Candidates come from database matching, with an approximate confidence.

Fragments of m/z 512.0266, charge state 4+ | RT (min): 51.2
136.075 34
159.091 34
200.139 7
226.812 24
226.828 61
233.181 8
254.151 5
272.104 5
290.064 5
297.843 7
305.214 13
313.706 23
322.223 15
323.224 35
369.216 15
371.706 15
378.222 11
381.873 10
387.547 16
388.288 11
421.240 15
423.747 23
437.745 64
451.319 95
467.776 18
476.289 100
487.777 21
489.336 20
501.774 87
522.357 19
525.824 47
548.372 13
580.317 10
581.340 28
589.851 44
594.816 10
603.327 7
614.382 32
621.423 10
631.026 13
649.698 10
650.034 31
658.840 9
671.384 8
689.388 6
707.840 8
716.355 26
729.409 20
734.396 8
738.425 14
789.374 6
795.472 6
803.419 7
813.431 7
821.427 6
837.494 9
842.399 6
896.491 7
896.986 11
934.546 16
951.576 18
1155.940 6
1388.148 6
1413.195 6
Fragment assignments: 451.319 [y1], 614.382 [y2], 729.409 [y3], 369.216 [b3++], 437.745 [b4++], 501.774 [b5++], 594.816 [b6++], 658.840 [b7++], 716.355 [b8++], 707.840 [b8-NH3++], 789.374 [b9-NH3++], 136.075 [imm Y], 159.091 [imm W], 305.214 [cleaved tag]
Candidate sequences: {"(tmtpro)-RFEHQWQDYK(tmtpro)": "99%"}
Molecular formula: C82[13C]14H139N21[15N]4O24; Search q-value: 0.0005; Protein match: Magnesium and cobalt transport protein (corA, Q6MP36); Residues: 3-12; Precursor neutral mass: 2044.077 Da; Residues the ladder does not order: R1-E3

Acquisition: This one is from Bdellovibrio bacteriovorus HD100. Experimental condition: strain: HD100 and K-12 MG1655; material: cell pellet; genotype: wild type; medium: Ca/HEPES buffer. The proteins were cleaved with trypsin. MS used: Orbitrap Fusion Lumos.